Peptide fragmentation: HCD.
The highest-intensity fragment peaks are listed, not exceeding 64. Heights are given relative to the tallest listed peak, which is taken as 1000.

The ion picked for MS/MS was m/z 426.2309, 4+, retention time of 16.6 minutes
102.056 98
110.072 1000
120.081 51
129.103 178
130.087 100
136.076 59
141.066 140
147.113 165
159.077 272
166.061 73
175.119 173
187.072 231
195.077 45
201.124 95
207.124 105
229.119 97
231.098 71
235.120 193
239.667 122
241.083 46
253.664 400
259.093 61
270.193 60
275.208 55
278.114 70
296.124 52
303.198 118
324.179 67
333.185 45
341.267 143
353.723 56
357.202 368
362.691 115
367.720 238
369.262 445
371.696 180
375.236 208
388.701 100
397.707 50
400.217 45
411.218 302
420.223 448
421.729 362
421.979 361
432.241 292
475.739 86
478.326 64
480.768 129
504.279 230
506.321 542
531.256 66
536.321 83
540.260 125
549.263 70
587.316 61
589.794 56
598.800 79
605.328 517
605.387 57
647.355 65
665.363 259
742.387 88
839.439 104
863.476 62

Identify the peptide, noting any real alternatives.
RLVHVEEPHTETVR - 99%

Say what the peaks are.
  102.06 immonium E
  110.07 immonium H
  175.12 y(1)
  201.12 TV internal
  207.12 PH-CO internal
  229.12 VE internal
  231.10 TE internal
  235.12 PH internal
  241.08 EE-H2O internal
  253.66 b(4) 2+
  259.09 EE internal
  270.19 b(2)
  303.20 b(5) 2+
  341.27 a(3)
  362.69 y(6)-H2O 2+
  367.72 b(6) 2+
  369.26 b(3)
  371.70 y(6) 2+
  375.24 y(3)
  400.22 b(10) 3+
  411.22 y(7)-H2O 2+
  420.22 y(7) 2+
  421.73 prec-H2O 4+
  421.98 prec-NH3 4+
  432.24 b(7) 2+
  475.74 y(8)-H2O 2+
  478.33 a(4)
  480.77 b(8) 2+
  504.28 y(4)
  506.32 b(4)
  540.26 y(9)-H2O 2+
  549.26 y(9) 2+
  587.32 y(5)-H2O
  589.79 y(10)-H2O 2+
  598.80 y(10) 2+
  605.33 y(5)
  605.39 b(5)
  742.39 y(6)
  839.44 y(7)
  863.48 b(7)

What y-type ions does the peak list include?
y1, y3, y4, y5, y6, y7, y9 and y10.

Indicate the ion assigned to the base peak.
For m/z 110.072, the assignment is immonium H: the immonium ion of histidine.

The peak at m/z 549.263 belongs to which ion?
m/z 549.263 represents y(9) 2+, namely the last 9 residues (EEPHTETVR), charge 2+.